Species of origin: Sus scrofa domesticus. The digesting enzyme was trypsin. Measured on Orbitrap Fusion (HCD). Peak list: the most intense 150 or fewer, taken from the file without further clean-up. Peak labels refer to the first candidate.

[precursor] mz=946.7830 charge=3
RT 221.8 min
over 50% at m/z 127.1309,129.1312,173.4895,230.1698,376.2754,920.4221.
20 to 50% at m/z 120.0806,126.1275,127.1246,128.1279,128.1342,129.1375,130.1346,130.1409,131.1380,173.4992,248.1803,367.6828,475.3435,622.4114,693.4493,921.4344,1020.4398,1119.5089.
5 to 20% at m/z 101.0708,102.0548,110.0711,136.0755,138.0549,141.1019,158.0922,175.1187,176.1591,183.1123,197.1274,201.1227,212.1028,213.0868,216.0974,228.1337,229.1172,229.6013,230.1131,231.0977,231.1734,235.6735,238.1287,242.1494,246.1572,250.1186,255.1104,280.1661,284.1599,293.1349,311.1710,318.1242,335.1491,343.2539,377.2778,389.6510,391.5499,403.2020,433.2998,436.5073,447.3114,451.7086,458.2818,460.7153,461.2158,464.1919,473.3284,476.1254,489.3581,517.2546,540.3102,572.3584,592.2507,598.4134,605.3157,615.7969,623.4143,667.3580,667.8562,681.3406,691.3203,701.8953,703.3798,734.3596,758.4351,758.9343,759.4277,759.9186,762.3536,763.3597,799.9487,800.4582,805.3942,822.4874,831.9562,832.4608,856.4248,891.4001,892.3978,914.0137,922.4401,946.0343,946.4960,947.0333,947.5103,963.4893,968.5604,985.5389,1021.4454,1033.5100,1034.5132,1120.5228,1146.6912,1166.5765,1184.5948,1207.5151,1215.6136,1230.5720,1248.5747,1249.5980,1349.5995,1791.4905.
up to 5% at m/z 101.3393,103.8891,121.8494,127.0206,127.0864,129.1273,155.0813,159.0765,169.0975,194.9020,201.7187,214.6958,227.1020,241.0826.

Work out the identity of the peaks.
immonium Q = 101.07, immonium E = 102.05, reporter = 126.13, reporter = 127.12, reporter = 127.13, reporter = 128.13, reporter = 128.13, reporter = 129.13, reporter = 129.13, reporter = 129.14, reporter = 130.13, reporter = 130.14, reporter = 131.14, y1-NH3 = 158.09, y1 = 175.12, cleaved tag = 230.17, cleaved tag+i = 231.17, y2-NH3 = 318.12, y2 = 335.15, b3^2 = 367.68, b4^2 = 403.20, b5-H2O^2 = 451.71, b1 = 458.28, b5^2 = 460.72, b5^2+i = 461.22, y3 = 464.19, b6^2 = 517.25, y4 = 592.25, b2 = 605.32, b8-H2O^2 = 615.80, b9^2 = 681.34, y5 = 691.32, b3 = 734.36, y6 = 762.35, y6+i = 763.36, b4 = 805.39, b5-CH4SO = 856.42, y7 = 891.40, y7+i = 892.40, b5 = 920.42, y8 = 1020.44, y8+i = 1021.45, b6 = 1033.51, b6+i = 1034.51, y9 = 1119.51, b8-CH4SO = 1184.59, y11 = 1349.60

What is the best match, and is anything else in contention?
1. (+229.16)-K(+100.02)M(+15.99)EADLSQLQTEVEEAVQEC(+57.02)R	90%